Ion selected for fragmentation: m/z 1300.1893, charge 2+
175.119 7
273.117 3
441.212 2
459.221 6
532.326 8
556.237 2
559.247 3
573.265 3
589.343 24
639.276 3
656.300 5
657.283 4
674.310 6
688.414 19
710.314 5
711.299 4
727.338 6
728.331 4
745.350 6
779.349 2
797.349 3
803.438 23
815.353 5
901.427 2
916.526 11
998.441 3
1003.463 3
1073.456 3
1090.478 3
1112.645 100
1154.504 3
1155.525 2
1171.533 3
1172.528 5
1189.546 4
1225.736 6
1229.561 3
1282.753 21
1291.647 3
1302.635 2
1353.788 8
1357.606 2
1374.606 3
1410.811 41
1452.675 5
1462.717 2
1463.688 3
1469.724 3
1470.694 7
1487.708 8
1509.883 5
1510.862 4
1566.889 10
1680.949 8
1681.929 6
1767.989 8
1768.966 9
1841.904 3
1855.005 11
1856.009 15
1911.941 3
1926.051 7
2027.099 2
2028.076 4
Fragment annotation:
175.119	y1
273.117	internal-SNA
441.212	b5-H2O
459.221	b5
532.326	y4
556.237	b6-NH3
573.265	b6
589.343	y5
656.300	b7-H2O
657.283	b7-NH3
674.310	b7
688.414	y6
727.338	b8-H2O
728.331	b8-NH3
745.350	b8
803.438	y7
815.353	b9-NH3
916.526	y8
1073.456	b12-NH3
1090.478	b12
1112.645	y10
1171.533	b13-H2O
1172.528	b13-NH3
1189.546	b13
1225.736	y11
1282.753	y12
1291.647	precursor-NH3++
1353.788	y13
1357.606	b16-NH3
1410.811	y14
1470.694	b17-NH3
1487.708	b17
1509.883	y15
1566.889	y16
1680.949	y17
1767.989	y18
1855.005	y19
1856.009	y19 M+1
1911.941	b21
1926.051	y20
2027.099	y21
Candidate sequences: {"SVSNANTASSNGVGAGIPVIDVGPFIR": "90%"}
Mods: none
Monoisotopic mass: 2598.3402 Da
Explained intensity: 84%
Cleavages seen: 19 of 26
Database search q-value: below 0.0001
Measured neutral mass: 2598.364 Da
Residues the ladder does not order: S1-A5, P18-V19, P24-I26

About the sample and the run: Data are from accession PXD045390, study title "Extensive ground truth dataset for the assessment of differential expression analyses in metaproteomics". The digest was prepared with trypsin. How were the spectra acquired? On Orbitrap Exploris 480, using HCD.